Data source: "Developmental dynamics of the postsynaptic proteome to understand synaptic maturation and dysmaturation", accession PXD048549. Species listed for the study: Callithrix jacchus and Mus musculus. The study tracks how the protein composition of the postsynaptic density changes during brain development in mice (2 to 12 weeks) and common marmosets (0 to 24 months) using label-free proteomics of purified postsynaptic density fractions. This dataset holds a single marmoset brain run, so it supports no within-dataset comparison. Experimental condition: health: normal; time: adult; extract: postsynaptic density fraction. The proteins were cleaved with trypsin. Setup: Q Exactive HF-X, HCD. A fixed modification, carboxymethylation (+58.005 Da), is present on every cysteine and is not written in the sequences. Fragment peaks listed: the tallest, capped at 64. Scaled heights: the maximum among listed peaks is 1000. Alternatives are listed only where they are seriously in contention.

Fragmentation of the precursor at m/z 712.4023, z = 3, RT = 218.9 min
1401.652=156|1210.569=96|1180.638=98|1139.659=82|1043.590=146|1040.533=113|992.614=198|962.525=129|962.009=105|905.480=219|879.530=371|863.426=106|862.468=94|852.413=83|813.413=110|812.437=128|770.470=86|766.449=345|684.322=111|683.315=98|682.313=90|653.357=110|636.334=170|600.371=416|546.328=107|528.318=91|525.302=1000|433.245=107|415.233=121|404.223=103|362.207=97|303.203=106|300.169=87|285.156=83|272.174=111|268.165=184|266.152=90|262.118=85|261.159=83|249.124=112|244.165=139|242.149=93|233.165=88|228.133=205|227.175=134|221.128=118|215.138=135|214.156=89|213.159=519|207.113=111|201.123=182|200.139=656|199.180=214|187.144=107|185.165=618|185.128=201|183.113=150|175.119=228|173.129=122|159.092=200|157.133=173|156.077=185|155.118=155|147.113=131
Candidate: VLISSQDVLHSWAVPSLGVK
Probability: 90%
Modifications: none
Molecular formula: C98H159N25O28
Theoretical neutral mass: 2134.1786 Da
Bonds covered: 8 of 19
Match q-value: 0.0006
Measured neutral mass: 2134.185 Da
Assignments: a2 = 185.165; b2 = 213.159; y6 = 600.371; y17++ = 905.480; W immonium = 159.092; int. AVP = 268.165; y10 = 1043.590; y1 = 147.113; y3 = 303.203; y18++ = 962.009; y11 = 1180.638; y8 = 770.470
Probably mixed in: ALTFLLLQPPSPK [z=2] - b2 = 185.128; y2 = 244.165; b4 = 433.245; y5 = 525.302; b5 = 546.328; y6 = 653.357; y7 = 766.449; y8 = 879.530; y9 = 992.614